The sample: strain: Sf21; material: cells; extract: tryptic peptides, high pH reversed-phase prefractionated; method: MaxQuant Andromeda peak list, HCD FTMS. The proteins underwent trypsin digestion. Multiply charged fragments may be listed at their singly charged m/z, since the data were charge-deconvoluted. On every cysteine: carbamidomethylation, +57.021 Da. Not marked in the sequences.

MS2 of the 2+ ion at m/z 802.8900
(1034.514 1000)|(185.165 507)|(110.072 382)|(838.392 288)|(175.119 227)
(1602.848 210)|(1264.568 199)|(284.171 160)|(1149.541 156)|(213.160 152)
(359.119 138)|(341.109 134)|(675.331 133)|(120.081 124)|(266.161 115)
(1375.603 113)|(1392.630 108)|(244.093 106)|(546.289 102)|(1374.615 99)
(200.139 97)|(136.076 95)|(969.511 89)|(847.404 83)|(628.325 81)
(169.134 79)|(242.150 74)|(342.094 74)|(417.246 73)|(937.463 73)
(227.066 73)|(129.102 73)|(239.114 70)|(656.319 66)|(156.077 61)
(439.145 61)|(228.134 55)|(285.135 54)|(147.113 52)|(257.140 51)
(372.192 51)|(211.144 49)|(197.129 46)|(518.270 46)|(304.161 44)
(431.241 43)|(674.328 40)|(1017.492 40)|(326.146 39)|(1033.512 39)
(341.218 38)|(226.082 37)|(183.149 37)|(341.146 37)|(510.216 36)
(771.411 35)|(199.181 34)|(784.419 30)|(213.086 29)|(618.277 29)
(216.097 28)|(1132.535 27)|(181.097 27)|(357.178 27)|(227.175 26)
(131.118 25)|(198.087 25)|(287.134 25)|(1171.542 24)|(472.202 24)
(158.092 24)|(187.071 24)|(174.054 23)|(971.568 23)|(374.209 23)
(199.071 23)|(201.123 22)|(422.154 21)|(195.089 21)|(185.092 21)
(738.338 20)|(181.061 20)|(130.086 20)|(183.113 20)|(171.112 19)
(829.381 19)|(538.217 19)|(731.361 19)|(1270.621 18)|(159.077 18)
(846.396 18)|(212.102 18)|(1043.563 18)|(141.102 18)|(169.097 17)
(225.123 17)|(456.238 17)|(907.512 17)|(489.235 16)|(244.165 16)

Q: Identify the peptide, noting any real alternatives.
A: {"VIQDDPVYEEIER": 0.99}

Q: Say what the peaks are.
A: {"y8": 1034.514, "a2": 185.165, "y6": 838.392, "y1": 175.119, "y10": 1264.568, "y9": 1149.541, "b2": 213.160, "internal QDD": 359.119, "y5": 675.331, "y11-NH3": 1375.603, "y11": 1392.630, "internal QD": 244.093, "y4": 546.289, "y11-H2O": 1374.615, "Y immonium": 136.076, "internal PV-CO": 169.134, "internal IQ": 242.150, "y3": 417.246, "y7": 937.463, "internal PV": 197.129, "y2": 304.161, "y8-NH3": 1017.492, "b3": 341.218, "internal DP": 213.086, "internal PVYEE": 618.277, "internal QD-CO": 216.097, "internal IQD": 357.178, "y2-NH3": 287.134, "internal IQDD": 472.202, "y1-NH3": 158.092, "internal YEE": 422.154, "internal DP-CO": 185.092, "internal PVYEEI": 731.361, "internal PVYE": 489.235}

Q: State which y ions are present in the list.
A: y1, y2, y3, y4, y5, y6, y7, y8, y9, y10 and y11.